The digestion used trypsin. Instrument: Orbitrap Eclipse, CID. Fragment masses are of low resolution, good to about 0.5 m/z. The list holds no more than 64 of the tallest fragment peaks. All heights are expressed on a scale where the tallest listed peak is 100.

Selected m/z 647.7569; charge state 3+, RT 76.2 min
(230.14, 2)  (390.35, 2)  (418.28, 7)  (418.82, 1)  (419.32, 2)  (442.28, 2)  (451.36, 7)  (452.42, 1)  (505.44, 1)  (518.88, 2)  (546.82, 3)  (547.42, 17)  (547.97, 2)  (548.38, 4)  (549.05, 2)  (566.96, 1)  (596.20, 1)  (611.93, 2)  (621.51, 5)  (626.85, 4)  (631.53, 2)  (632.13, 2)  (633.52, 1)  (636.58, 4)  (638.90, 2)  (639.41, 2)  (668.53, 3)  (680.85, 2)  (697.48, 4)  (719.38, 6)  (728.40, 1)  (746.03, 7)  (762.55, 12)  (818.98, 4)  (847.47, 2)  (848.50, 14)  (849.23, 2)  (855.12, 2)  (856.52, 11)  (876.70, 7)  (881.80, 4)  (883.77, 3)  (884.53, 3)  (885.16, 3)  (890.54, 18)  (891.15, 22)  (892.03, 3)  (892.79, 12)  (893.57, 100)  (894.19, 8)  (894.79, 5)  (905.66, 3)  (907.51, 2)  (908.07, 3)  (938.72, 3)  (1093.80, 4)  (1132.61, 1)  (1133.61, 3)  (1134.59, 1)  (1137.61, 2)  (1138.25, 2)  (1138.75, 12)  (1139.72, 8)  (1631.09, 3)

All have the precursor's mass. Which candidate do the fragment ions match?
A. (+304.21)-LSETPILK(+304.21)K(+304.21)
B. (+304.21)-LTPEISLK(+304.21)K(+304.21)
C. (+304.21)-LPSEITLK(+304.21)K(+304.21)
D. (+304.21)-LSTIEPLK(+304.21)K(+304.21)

D, sequence (+304.21)-LSTIEPLK(+304.21)K(+304.21). b and y ions matched to peaks: 8 for A, 7 for B, 7 for C and 13 for D.

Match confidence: 0.99
Assigned peaks: 418.28 (b1) | 442.28 (y2²⁺) | 451.36 (y1) | 452.42 (y1 M+1) | 547.42 (y4²⁺) | 611.93 (y5²⁺) | 668.53 (y6²⁺) | 719.38 (b4) | 746.03 (b8²⁺) | 762.55 (y8²⁺) | 848.50 (b5) | 1093.80 (y4)